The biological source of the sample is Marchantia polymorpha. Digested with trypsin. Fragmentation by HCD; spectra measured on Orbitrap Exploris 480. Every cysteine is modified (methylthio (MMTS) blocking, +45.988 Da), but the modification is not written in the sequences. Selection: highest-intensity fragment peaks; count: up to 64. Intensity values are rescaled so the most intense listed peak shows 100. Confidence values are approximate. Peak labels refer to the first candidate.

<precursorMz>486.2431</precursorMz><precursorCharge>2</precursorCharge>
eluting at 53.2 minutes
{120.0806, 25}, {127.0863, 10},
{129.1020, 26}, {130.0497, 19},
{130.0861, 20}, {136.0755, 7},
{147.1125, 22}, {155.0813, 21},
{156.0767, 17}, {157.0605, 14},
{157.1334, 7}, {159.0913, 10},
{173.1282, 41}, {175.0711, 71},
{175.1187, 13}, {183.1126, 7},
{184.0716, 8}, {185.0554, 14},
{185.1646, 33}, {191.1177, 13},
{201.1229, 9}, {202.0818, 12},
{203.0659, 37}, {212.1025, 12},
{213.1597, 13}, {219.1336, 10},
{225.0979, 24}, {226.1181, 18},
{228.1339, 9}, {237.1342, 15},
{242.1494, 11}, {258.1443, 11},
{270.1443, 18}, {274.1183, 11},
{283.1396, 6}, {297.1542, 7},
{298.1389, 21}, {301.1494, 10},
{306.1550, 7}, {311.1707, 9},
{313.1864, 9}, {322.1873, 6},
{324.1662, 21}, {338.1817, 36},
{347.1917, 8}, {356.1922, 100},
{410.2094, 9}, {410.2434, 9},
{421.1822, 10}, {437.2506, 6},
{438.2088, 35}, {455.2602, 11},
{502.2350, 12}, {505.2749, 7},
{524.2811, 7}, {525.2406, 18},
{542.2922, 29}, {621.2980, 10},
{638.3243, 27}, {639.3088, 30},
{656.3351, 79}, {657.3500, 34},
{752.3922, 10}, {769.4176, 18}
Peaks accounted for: 219.1336 y2 +SL, 356.1922 y3 +H, 455.2602 y4 +V, 228.1339 y4^2, 542.2922 y5 +S, 656.3351 y6 +N, 769.4176 y7 +I, 203.0659 b2 +DS, 201.1229 y2-18, 338.1817 y3-18, 437.2506 y4-18, 524.2811 y5-18, 638.3243 y6-18, 639.3088 y6-17, 752.3922 y7-17, 185.0554 b2-18, 298.1389 b3-18, 175.0711 a2, 184.0716 internal NS-18, 202.0818 internal NS, 225.0979 internal HS, 237.1342 internal VH, 283.1396 internal NSV-18, 301.1494 internal NSV, 306.1550 internal SVH-18, 324.1662 internal SVH, 438.2088 internal NSVH
Peptide: DSINSVHSL (0.99)
Modifications: none
Elemental formula: C40H66N12O16
Monoisotopic mass: 970.4720 Da
Precursor error: -0.3 ppm
Cleavages seen: 6 of 8
From protein: Eukaryotic translation initiation factor 3 subunit D (AXG93_4794s1230, A0A176VGQ9)
Residues: 306-314
Neutral mass: 970.472 Da
Peptide ends: one end was not made by the enzyme
Residues whose order the peaks leave open: D1-S2, S8-L9